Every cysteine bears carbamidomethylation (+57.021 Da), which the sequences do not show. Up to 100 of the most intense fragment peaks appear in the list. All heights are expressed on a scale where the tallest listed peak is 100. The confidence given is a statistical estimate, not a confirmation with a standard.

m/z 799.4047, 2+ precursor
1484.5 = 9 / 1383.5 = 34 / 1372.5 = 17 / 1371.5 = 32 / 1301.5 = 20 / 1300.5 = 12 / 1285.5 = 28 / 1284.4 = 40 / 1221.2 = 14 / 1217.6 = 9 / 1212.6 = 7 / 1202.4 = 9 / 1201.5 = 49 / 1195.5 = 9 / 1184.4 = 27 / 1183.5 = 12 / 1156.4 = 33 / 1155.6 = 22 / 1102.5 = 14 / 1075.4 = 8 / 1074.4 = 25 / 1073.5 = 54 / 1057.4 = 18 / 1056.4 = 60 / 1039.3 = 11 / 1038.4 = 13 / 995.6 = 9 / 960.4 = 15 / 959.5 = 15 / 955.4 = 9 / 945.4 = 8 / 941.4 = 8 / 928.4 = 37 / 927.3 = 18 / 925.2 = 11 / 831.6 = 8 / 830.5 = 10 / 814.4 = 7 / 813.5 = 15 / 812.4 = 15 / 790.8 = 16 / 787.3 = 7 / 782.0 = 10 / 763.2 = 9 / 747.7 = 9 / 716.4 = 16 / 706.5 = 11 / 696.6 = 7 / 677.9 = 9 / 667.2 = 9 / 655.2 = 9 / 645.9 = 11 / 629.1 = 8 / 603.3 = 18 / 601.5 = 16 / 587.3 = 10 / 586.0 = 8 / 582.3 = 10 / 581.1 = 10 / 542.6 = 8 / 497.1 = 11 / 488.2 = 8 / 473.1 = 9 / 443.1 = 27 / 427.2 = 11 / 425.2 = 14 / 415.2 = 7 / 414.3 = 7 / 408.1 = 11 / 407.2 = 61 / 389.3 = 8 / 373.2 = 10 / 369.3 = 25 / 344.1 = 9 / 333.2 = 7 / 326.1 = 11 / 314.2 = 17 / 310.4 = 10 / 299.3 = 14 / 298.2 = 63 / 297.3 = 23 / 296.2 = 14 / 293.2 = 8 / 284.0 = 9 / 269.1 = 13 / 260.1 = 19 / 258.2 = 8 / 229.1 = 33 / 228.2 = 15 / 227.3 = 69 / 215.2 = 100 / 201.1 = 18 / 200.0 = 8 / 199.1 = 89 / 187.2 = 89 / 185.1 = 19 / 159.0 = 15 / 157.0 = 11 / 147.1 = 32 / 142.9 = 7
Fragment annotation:
* 147.1 = y1 +K
* 407.2 = y3 +PY
* 812.4 = y6 +IYE
* 927.3 = y7 +D
* 1056.4 = y8 +E
* 1155.6 = y9 +V
* 1284.4 = y10 +E
* 1383.5 = y11 +V
* 215.2 = b2 +TL
* 314.2 = b3 +V
* 443.1 = b4 +E
* 293.2 = y2-NH3
* 389.3 = y3-H2O
* 1038.4 = y8-H2O
* 296.2 = b3-H2O
* 425.2 = b4-H2O
* 187.2 = a2
* 415.2 = a4
* 408.1 = y3 13C
* 1057.4 = y8 13C
* 1285.5 = y10 13C
ID: TLVEVEDIYEPYK
Posterior probability: 0.99
Not ruled out: none
PTMs: none
Calculated mass: 1596.7923 Da
Error: +1.6 ppm
Measured neutral mass: 1596.795 Da

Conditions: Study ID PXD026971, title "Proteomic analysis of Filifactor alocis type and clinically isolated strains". The sample was obtained from Filifactor alocis. Conditions of this sample: material: cells; medium: fastidious anaerobe agar; time: 3 days; extract: tryptic digest (PreOmics iST). The digestion used trypsin. The fragmentation method was HCD, and the measurements were made on Orbitrap Fusion. Low-resolution MS/MS; allow 0.5 m/z on fragment masses.